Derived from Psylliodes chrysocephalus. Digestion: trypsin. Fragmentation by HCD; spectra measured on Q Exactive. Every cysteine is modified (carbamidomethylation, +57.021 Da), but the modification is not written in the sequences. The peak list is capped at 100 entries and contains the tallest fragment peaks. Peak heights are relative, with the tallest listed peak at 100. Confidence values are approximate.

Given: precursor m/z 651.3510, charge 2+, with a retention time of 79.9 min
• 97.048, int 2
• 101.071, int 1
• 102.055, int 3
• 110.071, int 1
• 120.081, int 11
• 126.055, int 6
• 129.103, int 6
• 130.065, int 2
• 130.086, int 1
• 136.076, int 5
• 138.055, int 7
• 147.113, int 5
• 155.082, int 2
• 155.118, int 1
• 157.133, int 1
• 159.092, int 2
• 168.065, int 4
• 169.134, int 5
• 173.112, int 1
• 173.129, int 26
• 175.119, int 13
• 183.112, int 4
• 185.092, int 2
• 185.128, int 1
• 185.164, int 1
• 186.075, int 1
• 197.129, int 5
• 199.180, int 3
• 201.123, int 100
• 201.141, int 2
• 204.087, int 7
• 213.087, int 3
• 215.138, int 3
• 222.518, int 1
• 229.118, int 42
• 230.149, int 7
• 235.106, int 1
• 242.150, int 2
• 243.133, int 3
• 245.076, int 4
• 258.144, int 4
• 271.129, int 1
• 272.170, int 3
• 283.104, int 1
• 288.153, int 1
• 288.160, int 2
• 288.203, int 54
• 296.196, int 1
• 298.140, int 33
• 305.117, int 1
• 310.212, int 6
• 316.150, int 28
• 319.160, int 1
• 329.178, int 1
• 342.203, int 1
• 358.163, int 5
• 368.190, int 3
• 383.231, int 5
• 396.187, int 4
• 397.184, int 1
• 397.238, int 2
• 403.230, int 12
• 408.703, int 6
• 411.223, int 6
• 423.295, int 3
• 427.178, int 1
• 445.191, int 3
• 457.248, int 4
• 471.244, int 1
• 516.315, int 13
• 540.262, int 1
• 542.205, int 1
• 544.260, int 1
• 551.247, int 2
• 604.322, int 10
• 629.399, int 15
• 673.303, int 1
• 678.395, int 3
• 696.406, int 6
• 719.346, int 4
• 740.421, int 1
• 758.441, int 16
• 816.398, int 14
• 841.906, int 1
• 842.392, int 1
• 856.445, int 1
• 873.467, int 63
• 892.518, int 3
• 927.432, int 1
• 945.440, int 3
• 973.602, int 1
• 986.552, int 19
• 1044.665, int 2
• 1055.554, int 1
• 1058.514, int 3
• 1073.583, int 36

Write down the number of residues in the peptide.
11 amino acid residues.

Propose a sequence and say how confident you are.
DLSIDELIDIR [very high, 99%]

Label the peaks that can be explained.
a2 at 201.123, y7 at 873.467, y2 at 288.203, b2 at 229.118, y9 at 1073.583, b3-H2O at 298.140, b3 at 316.150, y8 at 986.552, y6 at 758.441, y5 at 629.399, y1 at 175.119, y4 at 516.315, y3 at 403.230, b4-H2O at 411.223, internal-IDE at 358.163, internal-DE at 245.076, internal-EL at 243.133, imm E at 102.055, internal-EL-CO at 215.138, internal-SIDE at 445.191, a3 at 288.153, internal-IDEL at 471.244, b6 at 673.303, internal-LID at 342.203, y7-NH3 at 856.445, b5 at 544.260

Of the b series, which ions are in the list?
b2, b3, b5 and b6.

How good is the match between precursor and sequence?
Taking 651.3510 as the calculated m/z, the error equals 0.0 ppm.